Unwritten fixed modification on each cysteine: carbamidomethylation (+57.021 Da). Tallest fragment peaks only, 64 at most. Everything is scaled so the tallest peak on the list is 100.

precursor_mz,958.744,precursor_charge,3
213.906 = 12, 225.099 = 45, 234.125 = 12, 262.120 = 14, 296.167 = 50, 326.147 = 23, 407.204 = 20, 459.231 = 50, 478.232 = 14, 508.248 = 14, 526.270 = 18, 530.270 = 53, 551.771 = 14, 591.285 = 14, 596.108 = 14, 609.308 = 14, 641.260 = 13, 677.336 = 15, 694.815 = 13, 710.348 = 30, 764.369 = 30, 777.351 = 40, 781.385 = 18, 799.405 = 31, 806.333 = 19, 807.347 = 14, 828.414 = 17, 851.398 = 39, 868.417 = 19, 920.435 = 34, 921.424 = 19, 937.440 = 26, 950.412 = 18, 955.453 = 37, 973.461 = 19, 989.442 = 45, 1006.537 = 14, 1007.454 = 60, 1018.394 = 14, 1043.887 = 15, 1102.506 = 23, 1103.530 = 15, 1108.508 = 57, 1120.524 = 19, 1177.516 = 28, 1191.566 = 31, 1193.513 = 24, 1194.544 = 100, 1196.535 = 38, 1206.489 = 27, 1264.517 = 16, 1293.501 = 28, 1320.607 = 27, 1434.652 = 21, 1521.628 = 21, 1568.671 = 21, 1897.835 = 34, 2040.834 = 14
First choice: SHTVTTTASSFAENFSTSS[+79.9663]SSFAYDR[+6.0201] (fairly high)
PTMs: phosphorylation on S19 and a heavy SILAC label on R26
Formula: C113[13C]6H175N32O49P
Calculated mass: 2873.2125 Da
Share of listed intensity explained: 63%
Bond coverage: 18 of 25
Source protein: CKLF-like MARVEL transmembrane domain-containing protein 8 (CMTM8, Q8IZV2)
Taxon: Homo sapiens
Order not shown by the fragments: S1-H2, V4-T5, T6-A8, T17-S18, D25-R26
Annotated peaks:
225.099	b2
234.125	internal-NF-CO
262.120	internal-NF
296.167	y2
326.147	b3
407.204	b4-H2O
459.231	y3
478.232	b10-H2O 2+
508.248	b5-H2O
526.270	b5
530.270	y4
551.771	b11-H2O 2+
609.308	b6-H2O
677.336	y5
710.348	b7-H2O
764.369	y6
781.385	b8-H2O
799.405	b8
851.398	y7
868.417	b9-H2O
920.435	y8-H3PO4
955.453	b10-H2O
973.461	b10
989.442	y18-H3PO4 2+
1007.454	y9-H3PO4
1018.394	y8
1102.506	b11-H2O
1108.508	y10-H3PO4
1120.524	b11
1191.566	b12
1206.489	y10
1293.501	y11
1320.607	b13
1434.652	b14

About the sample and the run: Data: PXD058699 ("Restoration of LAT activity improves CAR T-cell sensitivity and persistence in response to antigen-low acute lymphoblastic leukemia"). The analysed material came from Homo sapiens. The protease here was trypsin. The mass spectrometer was Q Exactive HF-X. The peak lists were processed by MaxQuant, which moves fragments of known charge to their 1+ m/z.